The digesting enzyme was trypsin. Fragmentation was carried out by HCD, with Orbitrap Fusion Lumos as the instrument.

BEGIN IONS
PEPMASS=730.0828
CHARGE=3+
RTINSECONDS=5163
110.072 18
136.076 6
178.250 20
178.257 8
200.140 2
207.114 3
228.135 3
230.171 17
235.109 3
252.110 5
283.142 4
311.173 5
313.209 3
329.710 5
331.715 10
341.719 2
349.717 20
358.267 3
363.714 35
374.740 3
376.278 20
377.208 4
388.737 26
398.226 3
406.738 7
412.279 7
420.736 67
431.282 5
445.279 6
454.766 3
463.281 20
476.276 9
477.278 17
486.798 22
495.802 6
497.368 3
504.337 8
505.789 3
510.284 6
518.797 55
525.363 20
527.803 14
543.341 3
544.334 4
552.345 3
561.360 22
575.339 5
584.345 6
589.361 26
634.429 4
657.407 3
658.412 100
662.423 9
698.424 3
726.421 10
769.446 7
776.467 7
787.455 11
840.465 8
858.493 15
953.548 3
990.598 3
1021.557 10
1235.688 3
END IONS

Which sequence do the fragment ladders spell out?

Converting the precursor at m/z 730.0828 (3+) to neutral mass gives 2187.227 Da.

y series, C-terminal end first, starting from the mass of water plus a proton (19.018):
y1 376.278: +357.260 = K(+229.16)
y2 504.337: +128.059 = Q
y3 561.360: +57.023 = G
y4 658.412: +97.052 = P
y5 787.455: +129.043 = E
y6 858.493: +71.038 = A
y7 1021.557: +163.064 = Y
y9 1235.688: +214.131 = maybe L/I + T; order not shown
Last y ion to whole peptide (MH+): 952.55 = a gap (residues unknown)

b ladder, starting at 1.007 for a proton, read from the N-terminus:
b1 377.208: +376.201 = M(+15.99) with the terminal +229.16
b2 476.276: +99.068 = V
b3 589.361: +113.085 = L/I
b4 726.421: +137.060 = H
b5 840.465: +114.044 = N
b6 953.548: +113.083 = L/I

Sequence with mass gaps: [TMT6plex]-M[Oxidation]VLHNL[gap 214.131]YAEPGQK[TMT6plex]. Mass does not tell L from I, so L stands for either.

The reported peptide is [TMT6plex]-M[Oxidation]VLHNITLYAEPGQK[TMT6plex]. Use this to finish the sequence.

- TL: calculated 214.132, observed 214.131
Calculated mass 2187.213 Da; observed 2187.227 Da.

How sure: very high
Peak assignments: 110.072 [imm(H)], 136.076 [imm(Y)], 200.140 [int(NI-CO)], 207.114 [int(YA-CO)], 228.135 [int(NI)], 230.171 [tag ion], 235.109 [int(YA)], 252.110 [int(HN)], 283.142 [int(PGQ)], 329.710 [y4^2+], 358.267 [y1-H2O], 363.714 [b4^2+], 376.278 [y1], 377.208 [b1], 412.279 [b2-CH4SO], 420.736 [b5^2+], 476.276 [b2], 477.278 [b6^2+], 504.337 [y2], 518.797 [b7-H2O^2+], 525.363 [b3-CH4SO], 527.803 [b7^2+], 544.334 [y3-NH3], 561.360 [y3], 575.339 [b8-H2O^2+], 584.345 [b8^2+], 589.361 [b3], 658.412 [y4], 662.423 [b4-CH4SO], 698.424 [a4], 726.421 [b4], 769.446 [y5-H2O], 776.467 [b5-CH4SO], 787.455 [y5], 840.465 [b5], 858.493 [y6], 953.548 [b6], 990.598 [b7-CH4SO], 1021.557 [y7], 1235.688 [y9]